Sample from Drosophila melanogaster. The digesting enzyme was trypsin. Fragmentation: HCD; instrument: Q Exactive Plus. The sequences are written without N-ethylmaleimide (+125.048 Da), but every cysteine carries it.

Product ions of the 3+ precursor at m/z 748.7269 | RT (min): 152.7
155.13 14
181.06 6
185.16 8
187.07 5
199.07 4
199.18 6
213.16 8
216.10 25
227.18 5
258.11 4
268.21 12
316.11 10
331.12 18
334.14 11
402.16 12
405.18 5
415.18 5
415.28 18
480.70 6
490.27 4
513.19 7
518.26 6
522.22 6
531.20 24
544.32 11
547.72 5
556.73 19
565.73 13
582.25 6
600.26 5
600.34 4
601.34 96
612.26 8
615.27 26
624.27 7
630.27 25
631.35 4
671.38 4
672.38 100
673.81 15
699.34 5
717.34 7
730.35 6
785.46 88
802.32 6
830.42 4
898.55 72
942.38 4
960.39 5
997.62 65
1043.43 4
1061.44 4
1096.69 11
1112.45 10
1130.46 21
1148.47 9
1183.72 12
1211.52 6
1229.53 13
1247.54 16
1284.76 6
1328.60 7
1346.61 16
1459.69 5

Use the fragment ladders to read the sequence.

With a charge of 3+, the precursor at m/z 748.7269 amounts to 2243.159 Da as a neutral molecule.

y ladder from the C-terminus, baseline water + proton = 19.018:
y1 155.13: +136.11 = K(+8.01)
y2 268.21: +113.08 = L/I
y3 415.28: +147.07 = F
y4 544.32: +129.04 = E
y5 601.34: +57.02 = G
y6 672.38: +71.04 = A
y7 785.46: +113.08 = L/I
y8 898.55: +113.09 = L/I
y9 997.62: +99.07 = V
y10 1096.69: +99.07 = V
y11 1183.72: +87.03 = S
y12 1284.76: +101.04 = T
Intact peptide (MH+) less the final y ion: 959.41 = a gap, left open

b ions in order from the N-terminus, measured from a proton (1.007):
b2 216.10: +215.09 = a gap (could be N + T, or Q + S, in either order)
b3 331.12: +115.02 = D
b4 402.16: +71.04 = A
b5 531.20: +129.04 = E
b6 630.27: +99.07 = V
b8 802.32: +172.05 = a gap (could be D + G, in either order)
b10 960.39: +158.07 = a gap (could be A + S, or G + T, in either order)
b11 1061.44: +101.05 = T
b12 1148.47: +87.03 = S
b13 1247.54: +99.07 = V
b14 1346.61: +99.07 = V
b15 1459.69: +113.08 = L/I

The steps fix [215.09]DAEV[172.05][158.07]TSVVLLAGEFLK(+8), where a mass stands for residues that they leave open. L = Leu or Ile.

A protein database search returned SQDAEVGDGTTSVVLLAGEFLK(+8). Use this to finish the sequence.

Gap 215.09 -> SQ (215.091)
Gap 172.05 -> GD (172.048)
Gap 158.07 -> GT (158.069)
Its calculated mass is 2243.141 Da, and the precursor gives 2243.159.

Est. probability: 99%
Labelled peaks:
155.13,y1
268.21,y2
415.28,y3
544.32,y4
601.34,y5
672.38,y6
785.46,y7
898.55,y8
997.62,y9
1096.69,y10
1183.72,y11
1284.76,y12
216.10,b2
331.12,b3
402.16,b4
531.20,b5
630.27,b6
802.32,b8
960.39,b10
1061.44,b11
1148.47,b12
1247.54,b13
1346.61,b14
1459.69,b15
199.07,b2-NH3
513.19,b5-H2O
612.26,b6-H2O
942.38,b10-H2O
1043.43,b11-H2O
1130.46,b12-H2O
1229.53,b13-H2O
1328.60,b14-H2O
185.16,internal VL-CO
187.07,internal DA
199.18,internal LL-CO
213.16,internal VL
227.18,internal LL
258.11,internal AGE
316.11,internal DAE
334.14,internal GEF
405.18,internal AGEF
415.18,internal DAEV